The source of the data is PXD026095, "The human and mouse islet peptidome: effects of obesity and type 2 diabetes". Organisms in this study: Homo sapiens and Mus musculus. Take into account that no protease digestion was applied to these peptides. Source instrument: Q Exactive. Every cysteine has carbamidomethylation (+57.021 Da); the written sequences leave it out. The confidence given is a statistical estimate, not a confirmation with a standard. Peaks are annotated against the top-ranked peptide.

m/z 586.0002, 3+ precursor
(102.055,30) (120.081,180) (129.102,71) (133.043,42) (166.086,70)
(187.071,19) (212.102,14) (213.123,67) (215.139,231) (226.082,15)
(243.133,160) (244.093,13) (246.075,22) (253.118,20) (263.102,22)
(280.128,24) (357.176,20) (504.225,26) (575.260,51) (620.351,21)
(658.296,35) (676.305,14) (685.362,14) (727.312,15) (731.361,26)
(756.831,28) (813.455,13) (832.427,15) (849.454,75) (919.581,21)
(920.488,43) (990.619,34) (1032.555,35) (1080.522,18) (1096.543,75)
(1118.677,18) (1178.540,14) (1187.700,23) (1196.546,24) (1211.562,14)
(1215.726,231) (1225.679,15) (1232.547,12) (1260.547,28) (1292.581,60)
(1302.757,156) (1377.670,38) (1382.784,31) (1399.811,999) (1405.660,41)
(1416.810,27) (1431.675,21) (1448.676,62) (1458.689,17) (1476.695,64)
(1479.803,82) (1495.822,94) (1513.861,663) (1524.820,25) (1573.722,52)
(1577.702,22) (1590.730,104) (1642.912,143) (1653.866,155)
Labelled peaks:
213.123	y2 +PP
919.581	y8
990.619	y9 +A
1118.677	y10 +Q
1215.726	y11 +P
1302.757	y12 +S
1399.811	y13 +P
1513.861	y14 +N
1642.912	y15 +E
243.133	b2 +LE
357.176	b3 +N
1382.784	y13-NH3
215.139	a2
212.102	internal NP
226.082	internal EN-H2O
244.093	internal EN
102.055	Imm-E
Candidate: LENPSPQAPARRLLPP
Chance of being right: 0.99
Modifications: none | Molecular formula: C78H130N24O22 | Error: -0.2 ppm | Share of listed intensity explained: 59% | Observed mass: 1754.979 Da